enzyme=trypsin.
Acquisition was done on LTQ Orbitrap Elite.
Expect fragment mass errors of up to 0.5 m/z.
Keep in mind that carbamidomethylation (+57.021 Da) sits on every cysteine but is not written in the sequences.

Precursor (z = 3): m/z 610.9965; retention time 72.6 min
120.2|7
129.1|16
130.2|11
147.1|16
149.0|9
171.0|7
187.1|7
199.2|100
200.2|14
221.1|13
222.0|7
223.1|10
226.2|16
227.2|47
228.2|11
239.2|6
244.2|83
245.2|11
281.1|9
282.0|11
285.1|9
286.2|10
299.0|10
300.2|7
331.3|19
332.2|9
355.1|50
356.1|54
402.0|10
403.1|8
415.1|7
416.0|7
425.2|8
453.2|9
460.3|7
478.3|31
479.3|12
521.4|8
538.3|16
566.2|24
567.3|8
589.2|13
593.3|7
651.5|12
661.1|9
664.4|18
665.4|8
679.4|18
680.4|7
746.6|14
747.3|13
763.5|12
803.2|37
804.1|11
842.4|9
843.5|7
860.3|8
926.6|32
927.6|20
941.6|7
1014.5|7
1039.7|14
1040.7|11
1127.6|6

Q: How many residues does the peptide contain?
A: A total of 17 residues.

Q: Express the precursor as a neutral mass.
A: Mass (neutral) 1829.968 Da, computed as (m/z − 1.00728) × 3.

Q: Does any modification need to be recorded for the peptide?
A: No.

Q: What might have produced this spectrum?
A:
* ILLGNSGHIYVADFSPK - 99%

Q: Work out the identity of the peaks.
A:
120.2 immonium F
129.1 y1-H2O
147.1 y1
199.2 a2
226.2 y2-H2O
227.2 b2
244.2 y2
331.3 y3
453.2 b9(2+)
460.3 y4-H2O
478.3 y4
479.3 y4 M+1
589.2 y10(2+)
593.3 y5
661.1 y12(2+)
664.4 y6
665.4 y6 M+1
746.6 y14(2+)
763.5 y7
803.2 y15(2+)
926.6 y8
927.6 y8 M+1
1039.7 y9
1040.7 y9 M+1

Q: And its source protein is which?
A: 6-phosphogluconolactonase (FOXG_10324, A0A0J9VG67), residues 40 to 56.

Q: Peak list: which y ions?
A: y1, y2, y3, y4, y5, y6, y7, y8, y9, y10, y12, y14 and y15.

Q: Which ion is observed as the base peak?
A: The signal at m/z 199.2 corresponds to a2, namely the first 2 residues (IL), charge 1+, minus CO.

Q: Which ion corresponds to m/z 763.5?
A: m/z 763.5 is assigned as y7, that is, the last 7 residues (VADFSPK), charge 1+.